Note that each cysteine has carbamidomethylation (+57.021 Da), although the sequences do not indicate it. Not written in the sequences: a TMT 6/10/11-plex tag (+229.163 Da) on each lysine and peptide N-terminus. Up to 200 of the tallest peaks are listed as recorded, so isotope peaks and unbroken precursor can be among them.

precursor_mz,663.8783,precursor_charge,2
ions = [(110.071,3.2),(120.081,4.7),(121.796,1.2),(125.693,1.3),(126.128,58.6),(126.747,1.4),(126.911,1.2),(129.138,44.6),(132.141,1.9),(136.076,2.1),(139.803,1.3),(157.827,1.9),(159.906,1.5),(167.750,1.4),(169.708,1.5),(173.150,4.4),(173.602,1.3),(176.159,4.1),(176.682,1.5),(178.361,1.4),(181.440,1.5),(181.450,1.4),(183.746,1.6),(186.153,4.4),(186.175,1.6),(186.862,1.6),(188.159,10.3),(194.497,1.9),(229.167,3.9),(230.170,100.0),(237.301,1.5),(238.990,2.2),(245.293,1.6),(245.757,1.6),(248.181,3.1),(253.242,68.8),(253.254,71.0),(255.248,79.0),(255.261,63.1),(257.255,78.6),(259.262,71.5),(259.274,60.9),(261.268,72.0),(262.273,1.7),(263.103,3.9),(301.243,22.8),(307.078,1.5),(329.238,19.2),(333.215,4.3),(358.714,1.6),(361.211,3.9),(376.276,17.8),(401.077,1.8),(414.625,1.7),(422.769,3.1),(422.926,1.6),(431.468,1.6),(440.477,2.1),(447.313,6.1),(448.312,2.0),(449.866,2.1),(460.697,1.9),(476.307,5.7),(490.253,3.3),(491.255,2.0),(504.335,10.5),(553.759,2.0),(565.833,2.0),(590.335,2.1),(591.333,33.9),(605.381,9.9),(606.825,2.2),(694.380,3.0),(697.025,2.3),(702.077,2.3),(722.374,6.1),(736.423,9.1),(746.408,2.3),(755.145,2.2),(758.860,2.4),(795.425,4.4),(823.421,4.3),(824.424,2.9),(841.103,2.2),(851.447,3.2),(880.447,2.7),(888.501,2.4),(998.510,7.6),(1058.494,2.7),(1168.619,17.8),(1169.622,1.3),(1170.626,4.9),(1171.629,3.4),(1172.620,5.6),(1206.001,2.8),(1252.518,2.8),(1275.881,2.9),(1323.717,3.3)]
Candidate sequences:
  VFDMTGAK 99%
Mods: only the fixed ones
Theoretical neutral mass: 1325.7419 Da
Mass error: +0.1 ppm
Explained intensity: 34%
Cleavages seen: 7 of 7
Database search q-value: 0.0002
From protein: Uncharacterized protein (MGAL_10B045938, A0A8B6C385)
Organism: Mytilus galloprovincialis
Fragment ions: 230.17 is tag ion, 126.13 is reporter, 129.14 is reporter, 591.33 is b3, 301.24 is a1, 329.24 is b1, 376.28 is y1, 504.34 is y3, 605.38 is y4, 736.42 is y5, 998.51 is y7, 447.31 is y2, 722.37 is b4, 476.31 is b2, 120.08 is immonium F, 795.43 is a5, 823.42 is b5, 851.45 is y6, 694.38 is a4, 824.42 is b5 iso1, 880.45 is b6

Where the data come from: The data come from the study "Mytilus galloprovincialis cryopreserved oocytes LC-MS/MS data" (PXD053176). The biological material was derived from Mytilus galloprovincialis. Conditions of this sample: material: oocytes; multiplexed conditions: seawater control, DMSO 1.5 M, ethylene glycol 1.5 M, each cryoprotectant with flash freezing or monitored slow freezing; fraction: 6. Proteins were digested with trypsin. Measurements were performed with LTQ Orbitrap Elite as the instrument.